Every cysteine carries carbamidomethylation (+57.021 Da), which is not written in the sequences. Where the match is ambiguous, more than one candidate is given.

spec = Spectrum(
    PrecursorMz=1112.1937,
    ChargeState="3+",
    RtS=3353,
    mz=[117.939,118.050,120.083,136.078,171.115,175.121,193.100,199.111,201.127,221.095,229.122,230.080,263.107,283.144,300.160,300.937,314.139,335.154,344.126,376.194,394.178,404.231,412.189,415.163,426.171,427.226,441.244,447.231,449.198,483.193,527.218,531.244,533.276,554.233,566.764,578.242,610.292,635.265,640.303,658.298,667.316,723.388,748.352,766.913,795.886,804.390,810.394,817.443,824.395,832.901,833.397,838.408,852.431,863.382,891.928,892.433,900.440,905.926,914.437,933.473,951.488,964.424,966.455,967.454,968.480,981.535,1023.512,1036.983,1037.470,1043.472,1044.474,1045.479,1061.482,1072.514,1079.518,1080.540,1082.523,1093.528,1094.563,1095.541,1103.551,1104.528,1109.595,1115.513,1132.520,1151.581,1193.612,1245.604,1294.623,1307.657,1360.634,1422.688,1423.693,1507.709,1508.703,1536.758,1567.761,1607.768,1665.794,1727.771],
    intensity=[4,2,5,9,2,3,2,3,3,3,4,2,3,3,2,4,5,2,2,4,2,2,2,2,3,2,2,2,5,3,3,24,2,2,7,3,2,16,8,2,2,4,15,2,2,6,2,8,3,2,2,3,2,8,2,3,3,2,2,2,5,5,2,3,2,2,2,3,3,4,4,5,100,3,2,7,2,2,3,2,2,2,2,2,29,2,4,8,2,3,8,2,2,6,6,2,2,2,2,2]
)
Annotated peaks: 120.083 (Imm-F) | 136.078 (Imm-Y) | 171.115 (internal-LG) | 175.121 (y1) | 193.100 (internal-GY-CO) | 199.111 (internal-PT) | 201.127 (a2) | 221.095 (internal-GY) | 229.122 (b2) | 230.080 (internal-ND) | 263.107 (internal-FD) | 283.144 (internal-N[Ammonia-loss]GK) | 300.160 (internal-DLA) | 314.139 (internal-PTD) | 335.154 (y2) | 344.126 (internal-NDN) | 376.194 (internal-FDL) | 412.189 (internal-EN[Ammonia-loss]GK) | 415.163 (internal-NDNA) | 426.171 (internal-YFD) | 427.226 (internal-PTDL) | 441.244 (internal-PTLE) | 447.231 (internal-FDLA) | 449.198 (y3) | 483.193 (internal-GYFD) | 531.244 (y9++) | 566.764 (y10++) | 578.242 (y4) | 635.265 (y5) | 640.303 (b6) | 748.352 (y6) | 795.886 (b15-NH3++) | 804.390 (b15++) | 824.395 (b16-NH3++) | 832.901 (b16++) | 833.397 (b16++ isotope) | 838.408 (b8) | 863.382 (y7) | 905.926 (b17-NH3++) | 914.437 (b17++) | 933.473 (b9-H2O) | 951.488 (b9) | 964.424 (y8) | 1036.983 (b19-NH3++) | 1043.472 (y9-H2O) | 1044.474 (y9-H2O isotope) | 1045.479 (b19++) | 1061.482 (y9) | 1080.540 (b10) | 1093.528 (b20-NH3++) | 1132.520 (y10) | 1193.612 (b11) | 1245.604 (y11) | 1307.657 (b12) | 1360.634 (y12) | 1422.688 (b13) | 1423.693 (b13 isotope) | 1507.709 (y13) | 1508.703 (y13 isotope) | 1607.768 (b15) | 1727.771 (y15)
First choice: LDEN[Ammonia-loss]GKPTLELNDNAGYFDLAPTDLGENCR
Match confidence: 0.70
Lower-ranked matches: none in contention

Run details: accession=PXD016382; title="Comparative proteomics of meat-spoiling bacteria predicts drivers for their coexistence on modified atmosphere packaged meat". Sample details: material: bacterial cells; medium: meat simulation medium; time: exponential growth phase. Enzymatic digestion was performed using trypsin. Acquisition: HCD on Q Exactive HF-X.